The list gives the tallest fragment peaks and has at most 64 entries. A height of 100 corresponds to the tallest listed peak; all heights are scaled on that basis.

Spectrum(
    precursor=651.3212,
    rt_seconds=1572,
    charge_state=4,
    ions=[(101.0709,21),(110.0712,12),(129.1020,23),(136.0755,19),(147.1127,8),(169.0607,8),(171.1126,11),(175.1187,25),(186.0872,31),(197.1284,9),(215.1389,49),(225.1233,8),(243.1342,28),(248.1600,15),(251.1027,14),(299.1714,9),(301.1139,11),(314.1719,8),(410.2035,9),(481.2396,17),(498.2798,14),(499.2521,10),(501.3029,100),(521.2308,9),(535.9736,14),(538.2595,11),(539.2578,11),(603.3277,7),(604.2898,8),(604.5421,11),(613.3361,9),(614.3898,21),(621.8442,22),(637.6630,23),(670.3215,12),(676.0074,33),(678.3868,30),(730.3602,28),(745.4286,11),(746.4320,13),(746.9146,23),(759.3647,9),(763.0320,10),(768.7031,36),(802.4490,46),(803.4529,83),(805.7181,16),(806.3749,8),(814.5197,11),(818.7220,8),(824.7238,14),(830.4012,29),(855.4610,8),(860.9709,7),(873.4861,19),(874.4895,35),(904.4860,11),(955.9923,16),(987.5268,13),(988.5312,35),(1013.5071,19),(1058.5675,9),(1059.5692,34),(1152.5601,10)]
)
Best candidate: LGQDYDCSDIHLAVNSRPTWRR
Probability correct: 99%
Modified residues: none | Mass error: +1.9 ppm | Bonds covered: 13 of 21 | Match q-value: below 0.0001 | Species: Akkermansia muciniphila | Observed mass: 2601.256 Da
Peak identities: 101.0709 is imm Q | 110.0712 is imm H | 136.0755 is imm Y | 171.1126 is b2 | 175.1187 is y1 | 299.1714 is b3 | 301.1139 is internal-GQD | 498.2798 is y12^3 | 535.9736 is y13^3 | 603.3277 is y15^3 | 613.3361 is y10-NH3^2 | 621.8442 is y10^2 | 637.6630 is y16^3 | 676.0074 is y17^3 | 678.3868 is y11^2 | 730.3602 is y18^3 | 746.9146 is y12^2 | 768.7031 is y19^3 | 803.4529 is y13^2 | 830.4012 is y21^3 | 860.9709 is y14^2 | 904.4860 is y15^2 | 955.9923 is y16^2 | 1013.5071 is y17^2 | 1152.5601 is y19^2
Likely also present: ELANAGMIPGVTK, 2+, precursor 650.85. Ions: 147.1127 is y1 | 243.1342 is b2 | 248.1600 is y2 | 314.1719 is b3 | 499.2521 is b5 | 501.3029 is y5 | 614.3898 is y6 | 745.4286 is y7 | 802.4490 is y8 | 873.4861 is y9 | 987.5268 is y10 | 1058.5675 is y11

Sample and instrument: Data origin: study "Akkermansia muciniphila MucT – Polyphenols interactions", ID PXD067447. Species sampled: Akkermansia muciniphila ATCC BAA-835. Experimental condition: strain: MucT (ATCC BAA-835); material: cells; medium: basal medium; treatment: vehicle control; time: 21 h. Proteins were proteolysed with trypsin. Instrument used: Orbitrap Exploris 480. Fragmentation used: HCD.